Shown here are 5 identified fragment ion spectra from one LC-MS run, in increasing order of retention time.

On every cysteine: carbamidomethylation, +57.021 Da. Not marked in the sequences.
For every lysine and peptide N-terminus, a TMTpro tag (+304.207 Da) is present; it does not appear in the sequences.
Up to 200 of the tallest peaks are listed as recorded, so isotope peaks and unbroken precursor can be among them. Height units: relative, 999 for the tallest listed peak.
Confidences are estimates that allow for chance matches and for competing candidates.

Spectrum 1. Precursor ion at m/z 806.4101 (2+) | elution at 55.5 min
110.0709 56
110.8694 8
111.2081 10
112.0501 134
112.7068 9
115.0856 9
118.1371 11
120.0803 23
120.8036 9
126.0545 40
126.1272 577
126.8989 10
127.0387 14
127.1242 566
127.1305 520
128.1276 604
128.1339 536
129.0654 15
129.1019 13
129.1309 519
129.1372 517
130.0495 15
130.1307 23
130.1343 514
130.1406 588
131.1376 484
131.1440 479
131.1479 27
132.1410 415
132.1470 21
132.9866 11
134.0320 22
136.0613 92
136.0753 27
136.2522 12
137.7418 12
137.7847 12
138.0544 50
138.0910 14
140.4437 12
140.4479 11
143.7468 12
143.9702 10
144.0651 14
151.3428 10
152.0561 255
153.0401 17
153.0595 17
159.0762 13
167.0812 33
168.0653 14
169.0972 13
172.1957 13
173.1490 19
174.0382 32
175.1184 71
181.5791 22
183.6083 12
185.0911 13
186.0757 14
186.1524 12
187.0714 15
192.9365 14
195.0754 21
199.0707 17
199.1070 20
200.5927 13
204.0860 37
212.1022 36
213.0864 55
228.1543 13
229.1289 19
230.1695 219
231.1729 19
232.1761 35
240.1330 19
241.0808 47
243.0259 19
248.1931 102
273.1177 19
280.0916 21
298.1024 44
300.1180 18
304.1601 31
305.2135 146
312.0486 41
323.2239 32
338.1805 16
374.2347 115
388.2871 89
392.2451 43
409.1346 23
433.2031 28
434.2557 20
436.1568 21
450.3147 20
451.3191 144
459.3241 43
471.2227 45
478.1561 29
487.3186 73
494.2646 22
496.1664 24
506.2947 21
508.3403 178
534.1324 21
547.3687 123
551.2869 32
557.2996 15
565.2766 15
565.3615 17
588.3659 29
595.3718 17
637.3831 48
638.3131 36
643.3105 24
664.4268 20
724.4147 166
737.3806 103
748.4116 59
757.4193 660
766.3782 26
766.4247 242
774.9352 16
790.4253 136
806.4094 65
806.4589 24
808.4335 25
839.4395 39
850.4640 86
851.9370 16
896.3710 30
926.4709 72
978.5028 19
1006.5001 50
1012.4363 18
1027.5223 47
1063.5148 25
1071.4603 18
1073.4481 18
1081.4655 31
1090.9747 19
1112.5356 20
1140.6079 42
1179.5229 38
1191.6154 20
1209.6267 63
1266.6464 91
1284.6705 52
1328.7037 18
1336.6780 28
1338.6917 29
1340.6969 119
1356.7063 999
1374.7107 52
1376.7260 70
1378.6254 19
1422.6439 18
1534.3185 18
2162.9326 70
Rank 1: S[Phospho]LTSDSEGK (secure, 98%)
Elemental formula: C52[13C]14H113N12[15N]4O27P
Theoretical neutral mass: 1610.8050 Da
Bond coverage: 8 of 8
Peak annotations:
ion	m/z
reporter ion	126.1272
reporter ion	127.1242
reporter ion	127.1305
reporter ion	128.1276
reporter ion	128.1339
reporter ion	129.1309
reporter ion	129.1372
reporter ion	130.1307
reporter ion	130.1343
reporter ion	130.1406
reporter ion	131.1376
reporter ion	131.1440
reporter ion	131.1479
reporter ion	132.1410
reporter ion	132.1470
tag ion	305.2135
y(1)	451.3191
b(2)-H3PO4	487.3186
y(2)	508.3403
a(2)	557.2996
b(3)-H3PO4	588.3659
y(3)	637.3831
y(4)	724.4147
precursor-H3PO4^2	757.4193
b(5)-H3PO4	790.4253
precursor^2	806.4094
y(5)	839.4395
y(6)	926.4709
b(7)-H3PO4	1006.5001
y(7)	1027.5223
b(8)-H3PO4	1063.5148
y(8)	1140.6079

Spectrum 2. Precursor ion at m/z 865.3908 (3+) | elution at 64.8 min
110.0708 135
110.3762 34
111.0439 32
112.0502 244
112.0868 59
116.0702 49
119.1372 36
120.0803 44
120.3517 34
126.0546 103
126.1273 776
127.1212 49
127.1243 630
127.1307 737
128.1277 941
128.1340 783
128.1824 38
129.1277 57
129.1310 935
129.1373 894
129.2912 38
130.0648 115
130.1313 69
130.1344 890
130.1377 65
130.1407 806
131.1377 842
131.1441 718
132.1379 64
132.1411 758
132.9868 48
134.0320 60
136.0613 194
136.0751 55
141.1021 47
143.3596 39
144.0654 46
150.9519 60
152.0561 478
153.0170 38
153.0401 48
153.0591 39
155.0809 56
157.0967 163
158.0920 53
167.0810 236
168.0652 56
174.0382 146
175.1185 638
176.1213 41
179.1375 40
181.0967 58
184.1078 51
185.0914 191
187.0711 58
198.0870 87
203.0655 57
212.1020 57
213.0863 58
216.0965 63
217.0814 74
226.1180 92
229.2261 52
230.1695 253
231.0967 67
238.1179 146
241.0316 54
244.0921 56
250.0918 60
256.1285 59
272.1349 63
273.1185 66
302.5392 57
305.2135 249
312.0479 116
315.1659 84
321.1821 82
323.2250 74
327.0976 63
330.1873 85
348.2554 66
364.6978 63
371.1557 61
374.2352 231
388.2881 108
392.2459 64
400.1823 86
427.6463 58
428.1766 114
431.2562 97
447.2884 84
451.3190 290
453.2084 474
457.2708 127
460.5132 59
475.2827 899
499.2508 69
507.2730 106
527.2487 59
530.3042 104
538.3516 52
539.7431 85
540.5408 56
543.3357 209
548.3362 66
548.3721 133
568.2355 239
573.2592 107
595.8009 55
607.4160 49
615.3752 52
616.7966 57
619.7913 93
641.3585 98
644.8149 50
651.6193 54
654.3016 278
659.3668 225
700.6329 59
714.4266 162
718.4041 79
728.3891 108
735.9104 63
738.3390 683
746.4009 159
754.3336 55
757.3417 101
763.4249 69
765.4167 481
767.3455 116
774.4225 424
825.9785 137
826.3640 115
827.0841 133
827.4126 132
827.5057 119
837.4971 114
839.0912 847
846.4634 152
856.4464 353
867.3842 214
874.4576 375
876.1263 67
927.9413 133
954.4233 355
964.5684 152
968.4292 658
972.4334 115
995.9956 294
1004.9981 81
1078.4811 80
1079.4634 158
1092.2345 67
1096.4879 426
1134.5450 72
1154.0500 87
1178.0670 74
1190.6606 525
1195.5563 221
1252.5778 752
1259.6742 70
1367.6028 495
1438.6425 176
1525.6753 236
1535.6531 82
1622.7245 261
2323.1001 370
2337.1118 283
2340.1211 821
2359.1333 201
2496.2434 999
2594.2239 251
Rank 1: ST[Phospho]PSSQPSAN[Deamidated]GVQTEGLDYDR (probable, 90%)
Elemental formula: C98[13C]7H166N27[15N]2O45P
Theoretical neutral mass: 2593.1506 Da
Bond coverage: 16 of 20
Peak annotations:
ion	m/z
immonium R-NH3	112.0868
reporter ion	126.1273
reporter ion	127.1212
reporter ion	127.1243
reporter ion	127.1307
reporter ion	128.1277
reporter ion	128.1340
reporter ion	129.1277
reporter ion	129.1310
reporter ion	129.1373
reporter ion	130.1313
reporter ion	130.1344
reporter ion	130.1377
reporter ion	130.1407
reporter ion	131.1377
reporter ion	131.1441
reporter ion	132.1379
reporter ion	132.1411
immonium Y	136.0751
y(1)-NH3	158.0920
y(1)	175.1185
y(1) 13C	176.1213
int PSA-H2O	238.1179
int AN[Deamidated]G	244.0921
int PSA	256.1285
y(2)-H2O	272.1349
y(2)-NH3	273.1185
tag ion	305.2135
int PSAN[Deamidated]	371.1557
b(1)	392.2459
int PSSQ	400.1823
int PSAN[Deamidated]G	428.1766
y(3)	453.2084
b(2)-H3PO4	475.2827
int PSAN[Deamidated]GV	527.2487
y(9)-H2O^2	539.7431
y(4)	568.2355
b(2)	573.2592
b(4)-H3PO4	659.3668
y(6)	738.3390
b(5)-H3PO4	746.4009
y(14)-H2O^2	754.3336
b(4)	757.3417
b(5)-H2O	826.3640
y(7)	867.3842
b(6)-H3PO4	874.4576
b(6)-H2O	954.4233
y(8)	968.4292
b(6)	972.4334
y(9)-H2O	1078.4811
y(9)-NH3	1079.4634
y(9)	1096.4879
y(10)	1195.5563
y(11)	1252.5778
y(12)	1367.6028
y(13)	1438.6425
y(14)	1525.6753
y(15)	1622.7245

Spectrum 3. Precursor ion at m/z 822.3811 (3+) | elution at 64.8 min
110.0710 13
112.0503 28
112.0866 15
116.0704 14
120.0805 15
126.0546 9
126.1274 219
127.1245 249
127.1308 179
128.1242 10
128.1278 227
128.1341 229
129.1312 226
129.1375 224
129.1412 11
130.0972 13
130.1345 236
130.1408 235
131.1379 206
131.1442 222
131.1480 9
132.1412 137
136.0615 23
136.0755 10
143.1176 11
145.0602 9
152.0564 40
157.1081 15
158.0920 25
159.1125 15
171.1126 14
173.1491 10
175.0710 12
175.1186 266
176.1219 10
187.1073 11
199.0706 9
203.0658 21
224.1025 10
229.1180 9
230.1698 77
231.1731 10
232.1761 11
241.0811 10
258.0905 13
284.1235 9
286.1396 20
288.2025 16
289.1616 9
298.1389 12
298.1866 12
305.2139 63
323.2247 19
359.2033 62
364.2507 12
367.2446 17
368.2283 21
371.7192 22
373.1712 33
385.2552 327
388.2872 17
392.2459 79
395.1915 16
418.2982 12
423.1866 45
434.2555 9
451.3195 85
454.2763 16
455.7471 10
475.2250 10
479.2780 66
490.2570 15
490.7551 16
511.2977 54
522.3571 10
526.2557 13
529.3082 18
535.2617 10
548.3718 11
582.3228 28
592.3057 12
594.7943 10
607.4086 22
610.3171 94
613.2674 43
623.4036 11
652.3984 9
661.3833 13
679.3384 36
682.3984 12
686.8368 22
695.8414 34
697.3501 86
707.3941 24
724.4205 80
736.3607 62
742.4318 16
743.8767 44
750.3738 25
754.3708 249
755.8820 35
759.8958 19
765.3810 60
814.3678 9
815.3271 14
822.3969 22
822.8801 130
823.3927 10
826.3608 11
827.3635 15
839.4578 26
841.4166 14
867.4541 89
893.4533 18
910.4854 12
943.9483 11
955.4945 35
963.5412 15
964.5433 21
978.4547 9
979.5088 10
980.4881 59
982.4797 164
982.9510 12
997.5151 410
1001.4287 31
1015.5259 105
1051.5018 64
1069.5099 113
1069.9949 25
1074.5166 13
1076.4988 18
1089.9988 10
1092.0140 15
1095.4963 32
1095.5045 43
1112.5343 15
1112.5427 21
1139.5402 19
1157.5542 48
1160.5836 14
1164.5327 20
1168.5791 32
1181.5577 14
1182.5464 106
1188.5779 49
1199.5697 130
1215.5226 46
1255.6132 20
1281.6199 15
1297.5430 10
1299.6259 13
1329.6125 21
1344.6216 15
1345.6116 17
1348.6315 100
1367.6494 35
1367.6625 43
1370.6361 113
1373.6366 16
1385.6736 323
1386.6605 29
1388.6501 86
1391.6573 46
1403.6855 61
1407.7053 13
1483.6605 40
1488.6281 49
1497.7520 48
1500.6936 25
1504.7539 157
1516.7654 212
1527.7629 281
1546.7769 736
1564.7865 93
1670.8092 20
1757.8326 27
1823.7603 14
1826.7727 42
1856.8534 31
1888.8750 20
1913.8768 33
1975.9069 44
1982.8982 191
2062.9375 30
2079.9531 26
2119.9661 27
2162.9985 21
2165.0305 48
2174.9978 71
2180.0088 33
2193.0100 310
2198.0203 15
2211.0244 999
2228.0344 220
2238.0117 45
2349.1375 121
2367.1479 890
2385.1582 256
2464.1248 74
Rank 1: SSMSGLDSVSDSGEGRGS[Phospho]PLR (secure, 99%)
Elemental formula: C89[13C]7H163N28[15N]2O41PS
Theoretical neutral mass: 2464.1226 Da
Bond coverage: 17 of 20
Peak annotations:
ion	m/z
immonium R-NH3	112.0866
reporter ion	126.1274
reporter ion	127.1245
reporter ion	127.1308
reporter ion	128.1242
reporter ion	128.1278
reporter ion	128.1341
reporter ion	129.1312
reporter ion	129.1375
reporter ion	129.1412
reporter ion	130.1345
reporter ion	130.1408
reporter ion	131.1379
reporter ion	131.1442
reporter ion	131.1480
reporter ion	132.1412
y(1)-H2O	157.1081
y(1)-NH3	158.0920
y(1)	175.1186
y(1) 13C	176.1219
int GLD	286.1396
y(2)	288.2025
tag ion	305.2139
a(1)	364.2507
y(3)-H2O	367.2446
y(3)-NH3	368.2283
int SGLD	373.1712
y(3)	385.2552
b(1)	392.2459
y(4)-H3PO4	454.2763
y(9)-H3PO4^2	455.7471
b(2)	479.2780
y(5)-H3PO4	511.2977
a(3)	582.3228
b(3)-H2O	592.3057
b(3)	610.3171
b(4)-H2O	679.3384
b(4)	697.3501
y(7)-H3PO4	724.4205
b(5)-H2O	736.3607
b(5)	754.3708
y(6)	765.3810
a(6)	839.4578
b(6)	867.4541
y(9)-H3PO4	910.4854
b(7)	982.4797
y(10)-H3PO4	997.5151
b(8)-H2O	1051.5018
b(8)	1069.5099
y(10)	1095.4963
y(11)-H3PO4	1112.5427
b(9)	1168.5791
y(12)-H3PO4	1199.5697
b(10)	1255.6132
y(12)	1297.5430
b(11)	1370.6361
y(14)-H3PO4	1385.6736
y(14)	1483.6605
y(15)-H3PO4	1500.6936
y(17)-H3PO4	1670.8092
y(18)-H3PO4	1757.8326
b(16)	1856.8534
y(19)-H3PO4	1888.8750
b(17)	1913.8768
y(20)-H3PO4	1975.9069
b(18)-H3PO4	1982.8982
b(19)-H3PO4	2079.9531

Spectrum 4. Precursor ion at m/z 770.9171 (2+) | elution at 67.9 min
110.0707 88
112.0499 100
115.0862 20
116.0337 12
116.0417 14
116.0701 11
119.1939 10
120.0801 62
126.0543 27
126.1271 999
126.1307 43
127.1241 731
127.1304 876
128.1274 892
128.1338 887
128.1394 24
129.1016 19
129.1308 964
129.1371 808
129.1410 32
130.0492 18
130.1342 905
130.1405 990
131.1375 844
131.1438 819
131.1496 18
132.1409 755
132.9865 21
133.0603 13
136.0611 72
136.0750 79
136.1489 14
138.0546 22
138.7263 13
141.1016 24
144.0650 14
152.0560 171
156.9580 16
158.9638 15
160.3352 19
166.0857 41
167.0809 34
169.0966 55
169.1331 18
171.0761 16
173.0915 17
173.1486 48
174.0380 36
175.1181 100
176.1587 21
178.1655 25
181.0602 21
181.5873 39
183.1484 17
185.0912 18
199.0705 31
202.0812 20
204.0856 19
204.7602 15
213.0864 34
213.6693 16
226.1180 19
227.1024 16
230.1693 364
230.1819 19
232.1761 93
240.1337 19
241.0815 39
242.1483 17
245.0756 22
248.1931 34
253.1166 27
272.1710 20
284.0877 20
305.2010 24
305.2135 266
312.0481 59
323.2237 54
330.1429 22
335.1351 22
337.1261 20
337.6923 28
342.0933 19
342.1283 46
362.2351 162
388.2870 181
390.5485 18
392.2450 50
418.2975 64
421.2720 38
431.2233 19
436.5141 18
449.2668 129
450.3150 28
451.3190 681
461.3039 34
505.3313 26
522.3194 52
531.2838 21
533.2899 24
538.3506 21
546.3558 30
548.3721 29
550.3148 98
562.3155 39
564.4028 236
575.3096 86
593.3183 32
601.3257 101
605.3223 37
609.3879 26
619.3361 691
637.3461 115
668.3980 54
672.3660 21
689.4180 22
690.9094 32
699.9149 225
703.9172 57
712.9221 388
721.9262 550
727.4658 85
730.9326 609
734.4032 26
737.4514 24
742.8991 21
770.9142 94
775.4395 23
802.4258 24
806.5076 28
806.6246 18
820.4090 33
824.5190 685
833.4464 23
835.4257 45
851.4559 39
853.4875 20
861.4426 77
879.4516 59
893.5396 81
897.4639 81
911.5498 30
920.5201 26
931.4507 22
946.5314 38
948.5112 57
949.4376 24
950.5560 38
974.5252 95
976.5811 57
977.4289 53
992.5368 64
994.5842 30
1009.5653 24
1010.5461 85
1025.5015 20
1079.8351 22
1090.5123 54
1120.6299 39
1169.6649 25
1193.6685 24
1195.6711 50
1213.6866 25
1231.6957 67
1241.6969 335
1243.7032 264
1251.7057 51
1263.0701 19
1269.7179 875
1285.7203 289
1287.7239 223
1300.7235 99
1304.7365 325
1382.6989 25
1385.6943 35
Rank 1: GSTS[Phospho]PYLK (secure, 98%)
Elemental formula: C54[13C]14H112N11[15N]4O22P
Theoretical neutral mass: 1539.8195 Da
Bond coverage: 7 of 7
Peak annotations:
ion	m/z
reporter ion	126.1271
reporter ion	126.1307
reporter ion	127.1241
reporter ion	127.1304
reporter ion	128.1274
reporter ion	128.1338
reporter ion	128.1394
reporter ion	129.1308
reporter ion	129.1371
reporter ion	129.1410
reporter ion	130.1342
reporter ion	130.1405
reporter ion	131.1375
reporter ion	131.1438
reporter ion	131.1496
reporter ion	132.1409
immonium Y	136.0750
tag ion	305.2135
b(1)	362.2351
a(2)	421.2720
b(2)	449.2668
y(1)	451.3190
a(3)	522.3194
b(3)	550.3148
y(2)	564.4028
b(4)-H3PO4	619.3361
precursor-H3PO4^2	721.9262
y(3)	727.4658
precursor^2	770.9142
y(4)-H2O	806.5076
y(4)	824.5190
b(6)-H3PO4	879.4516
y(5)-H3PO4	893.5396
a(6)	949.4376
b(6)	977.4289
b(7)-H3PO4	992.5368
y(6)-H3PO4	994.5842
b(7)	1090.5123

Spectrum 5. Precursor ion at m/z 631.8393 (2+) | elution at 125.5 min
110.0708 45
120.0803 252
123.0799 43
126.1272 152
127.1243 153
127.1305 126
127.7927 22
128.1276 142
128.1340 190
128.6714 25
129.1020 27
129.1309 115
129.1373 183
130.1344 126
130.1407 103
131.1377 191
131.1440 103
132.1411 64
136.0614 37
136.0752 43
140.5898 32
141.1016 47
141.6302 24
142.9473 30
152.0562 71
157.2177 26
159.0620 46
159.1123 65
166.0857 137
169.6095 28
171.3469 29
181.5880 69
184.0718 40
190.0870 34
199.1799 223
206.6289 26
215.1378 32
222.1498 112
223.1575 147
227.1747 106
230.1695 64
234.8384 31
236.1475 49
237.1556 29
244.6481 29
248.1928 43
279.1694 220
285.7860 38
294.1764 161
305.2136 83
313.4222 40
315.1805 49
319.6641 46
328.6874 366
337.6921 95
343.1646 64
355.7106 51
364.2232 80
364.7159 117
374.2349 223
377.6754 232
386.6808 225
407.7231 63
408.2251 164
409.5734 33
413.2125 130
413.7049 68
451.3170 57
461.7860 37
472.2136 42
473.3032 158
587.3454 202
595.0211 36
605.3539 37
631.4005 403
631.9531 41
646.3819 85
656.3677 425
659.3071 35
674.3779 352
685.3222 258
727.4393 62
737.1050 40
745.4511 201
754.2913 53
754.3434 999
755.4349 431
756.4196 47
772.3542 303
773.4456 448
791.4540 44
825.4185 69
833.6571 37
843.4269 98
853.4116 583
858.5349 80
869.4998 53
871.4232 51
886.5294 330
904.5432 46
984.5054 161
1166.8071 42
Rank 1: S[Phospho]VNSVLLF (secure, 99%)
Elemental formula: C49[13C]7H93N10[15N]2O18P
Theoretical neutral mass: 1261.6644 Da
Bond coverage: 6 of 7
Peak annotations:
ion	m/z
immonium F	120.0803
reporter ion	126.1272
reporter ion	127.1243
reporter ion	127.1305
reporter ion	128.1276
reporter ion	128.1340
reporter ion	129.1309
reporter ion	129.1373
reporter ion	130.1344
reporter ion	130.1407
reporter ion	131.1377
reporter ion	131.1440
reporter ion	132.1411
y(1)	166.0857
int LL-CO	199.1799
int LL	227.1747
y(2)	279.1694
tag ion	305.2136
b(1)	472.2136
b(2)-H3PO4	473.3032
b(3)-H3PO4	587.3454
b(4)-H3PO4	674.3779
b(3)	685.3222
b(4)-H2O	754.3434
b(4)	772.3542
b(5)-H3PO4	773.4456
a(5)	843.4269
b(5)-H2O	853.4116
b(5)	871.4232
b(6)-H3PO4	886.5294
b(6)	984.5054

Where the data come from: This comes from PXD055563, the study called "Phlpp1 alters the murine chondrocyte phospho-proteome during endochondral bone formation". Biological source: Mus musculus. Sample conditions: material: chondrocytes; extract: phosphopeptide enriched (Fe-NTA); fraction: 01. The proteins underwent trypsin digestion. The measurements were made on Orbitrap Fusion Lumos.